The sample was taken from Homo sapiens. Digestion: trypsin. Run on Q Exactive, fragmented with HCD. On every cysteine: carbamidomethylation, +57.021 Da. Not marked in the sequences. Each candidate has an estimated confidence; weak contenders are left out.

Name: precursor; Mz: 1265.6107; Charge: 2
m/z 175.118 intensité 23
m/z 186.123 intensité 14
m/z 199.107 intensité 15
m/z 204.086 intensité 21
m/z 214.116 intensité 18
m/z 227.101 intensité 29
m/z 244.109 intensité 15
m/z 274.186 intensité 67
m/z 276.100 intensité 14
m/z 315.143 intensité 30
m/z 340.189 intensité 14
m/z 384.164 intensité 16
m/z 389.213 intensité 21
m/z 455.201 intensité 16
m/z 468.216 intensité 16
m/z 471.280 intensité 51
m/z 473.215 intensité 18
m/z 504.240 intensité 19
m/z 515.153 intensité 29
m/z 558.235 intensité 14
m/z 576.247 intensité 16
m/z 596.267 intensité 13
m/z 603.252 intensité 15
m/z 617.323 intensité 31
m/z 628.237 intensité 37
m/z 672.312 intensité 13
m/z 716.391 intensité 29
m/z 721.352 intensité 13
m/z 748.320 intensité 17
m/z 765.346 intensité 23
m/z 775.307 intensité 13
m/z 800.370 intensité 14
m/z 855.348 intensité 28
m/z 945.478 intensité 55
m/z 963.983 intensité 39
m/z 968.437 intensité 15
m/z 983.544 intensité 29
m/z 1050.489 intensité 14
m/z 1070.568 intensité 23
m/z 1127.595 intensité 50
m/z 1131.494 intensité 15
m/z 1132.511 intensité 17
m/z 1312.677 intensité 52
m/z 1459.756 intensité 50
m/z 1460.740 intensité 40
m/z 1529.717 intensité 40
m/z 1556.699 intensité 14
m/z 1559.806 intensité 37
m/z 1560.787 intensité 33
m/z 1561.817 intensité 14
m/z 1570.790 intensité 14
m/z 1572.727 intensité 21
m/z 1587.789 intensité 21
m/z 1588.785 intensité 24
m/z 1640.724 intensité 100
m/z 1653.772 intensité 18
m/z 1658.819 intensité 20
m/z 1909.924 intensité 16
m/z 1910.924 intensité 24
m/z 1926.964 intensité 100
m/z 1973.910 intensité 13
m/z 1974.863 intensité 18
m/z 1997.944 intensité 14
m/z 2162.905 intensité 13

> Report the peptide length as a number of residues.
The peptide has 25 residues.

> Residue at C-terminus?
It is arginine (R).

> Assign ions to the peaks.
175.118 y1 +R
274.186 y2 +V
389.213 y3 +D
504.240 y4 +D
617.323 y5 +L
716.391 y6 +V
983.544 y9 +GPI
1070.568 y10 +S
1127.595 y11 +G
1312.677 y13 +GQ
1459.756 y14 +F
1587.789 y15 +Q
1658.819 y16 +A
1926.964 y19 +PGN
963.983 y19 2+
244.109 b2 +GW
315.143 b3 +A
1570.790 y15-NH3
1909.924 y19-NH3
855.348 b9-NH3
468.216 internal PGNAQ
1588.785 y15 M+1
1910.924 y19-NH3 M+1

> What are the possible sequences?
GWAMSAPGNAQFGQGSGPIVLDDVR
Match confidence: 0.99
Runners-up: none